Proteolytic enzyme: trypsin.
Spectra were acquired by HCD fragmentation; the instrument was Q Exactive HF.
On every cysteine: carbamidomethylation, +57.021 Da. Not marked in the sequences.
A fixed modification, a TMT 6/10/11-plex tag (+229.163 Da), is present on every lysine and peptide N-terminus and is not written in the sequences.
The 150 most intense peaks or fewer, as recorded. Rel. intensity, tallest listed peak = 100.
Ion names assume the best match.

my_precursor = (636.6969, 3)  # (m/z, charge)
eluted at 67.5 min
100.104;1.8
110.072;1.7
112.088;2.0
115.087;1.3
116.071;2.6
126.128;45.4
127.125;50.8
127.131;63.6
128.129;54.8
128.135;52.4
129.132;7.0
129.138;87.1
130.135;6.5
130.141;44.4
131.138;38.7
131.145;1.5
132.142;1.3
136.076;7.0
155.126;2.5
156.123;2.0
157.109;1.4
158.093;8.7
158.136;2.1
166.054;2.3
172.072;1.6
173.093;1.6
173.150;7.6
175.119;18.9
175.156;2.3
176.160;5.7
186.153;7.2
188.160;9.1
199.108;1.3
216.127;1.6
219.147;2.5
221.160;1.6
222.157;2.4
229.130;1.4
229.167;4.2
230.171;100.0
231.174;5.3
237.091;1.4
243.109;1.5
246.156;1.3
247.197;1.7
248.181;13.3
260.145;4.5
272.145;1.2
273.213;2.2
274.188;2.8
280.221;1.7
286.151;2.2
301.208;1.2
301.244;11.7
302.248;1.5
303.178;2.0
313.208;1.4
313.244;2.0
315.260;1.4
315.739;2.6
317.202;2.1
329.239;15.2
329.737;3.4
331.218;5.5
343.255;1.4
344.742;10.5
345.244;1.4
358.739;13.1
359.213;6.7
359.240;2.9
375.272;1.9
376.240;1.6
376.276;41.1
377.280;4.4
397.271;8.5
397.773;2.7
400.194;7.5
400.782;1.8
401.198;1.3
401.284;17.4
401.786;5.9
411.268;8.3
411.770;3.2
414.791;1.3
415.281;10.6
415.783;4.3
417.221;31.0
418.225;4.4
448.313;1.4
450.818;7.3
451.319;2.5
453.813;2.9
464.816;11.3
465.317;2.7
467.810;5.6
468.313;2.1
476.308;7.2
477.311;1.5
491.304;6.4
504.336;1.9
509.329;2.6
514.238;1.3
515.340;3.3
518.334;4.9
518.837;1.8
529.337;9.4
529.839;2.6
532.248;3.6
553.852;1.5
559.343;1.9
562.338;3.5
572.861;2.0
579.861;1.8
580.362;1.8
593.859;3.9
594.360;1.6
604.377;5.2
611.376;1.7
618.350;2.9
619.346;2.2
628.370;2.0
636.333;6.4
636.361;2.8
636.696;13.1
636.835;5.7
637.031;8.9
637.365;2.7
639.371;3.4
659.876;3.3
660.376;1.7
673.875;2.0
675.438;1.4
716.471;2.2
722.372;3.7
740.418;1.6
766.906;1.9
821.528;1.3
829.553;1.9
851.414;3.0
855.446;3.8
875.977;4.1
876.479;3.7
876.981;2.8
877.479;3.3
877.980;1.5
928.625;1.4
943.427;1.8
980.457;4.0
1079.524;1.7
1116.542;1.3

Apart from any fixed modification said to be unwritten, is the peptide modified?
None to report.

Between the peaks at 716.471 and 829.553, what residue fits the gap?
A gap of 113.082 fits leucine or isoleucine (L/I), residue mass 113.084.

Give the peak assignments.
y1 = 376.276; y2 = 491.304; y2^2 = 246.156; y3 = 562.338; y4 = 722.372; y5 = 851.414; y6 = 980.457; y7 = 1079.524; b1 = 359.213; b2 = 716.471; b2^2 = 358.739; b3 = 829.553; b3^2 = 415.281; b4 = 928.625; b4^2 = 464.816; b5^2 = 529.337; b6^2 = 593.859; b7^2 = 673.875; b9^2 = 766.906; a1 = 331.218; prec^3 = 636.696; intact tag = 230.171; tag reporter = 126.128; tag reporter = 127.125; tag reporter = 127.131; tag reporter = 128.129; tag reporter = 128.135; tag reporter = 129.132; tag reporter = 129.138; tag reporter = 130.135; tag reporter = 130.141; tag reporter = 131.138; tag reporter = 131.145; tag reporter+i = 132.142; intact tag+i = 231.174; b2^2+i = 359.240; y1+i = 377.280; b3^2+i = 415.783; b4^2+i = 465.317; b5^2+i = 529.839; b6^2+i = 594.360; prec^3+i = 637.031; prec^3+2i = 637.365

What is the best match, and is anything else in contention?
#1 EKIVEECADK - almost certain

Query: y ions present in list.
y1, y2, y3, y4, y5, y6 and y7.

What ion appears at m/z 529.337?
The m/z 529.337 peak is b5^2, meaning the first 5 residues (EKIVE), charge 2+.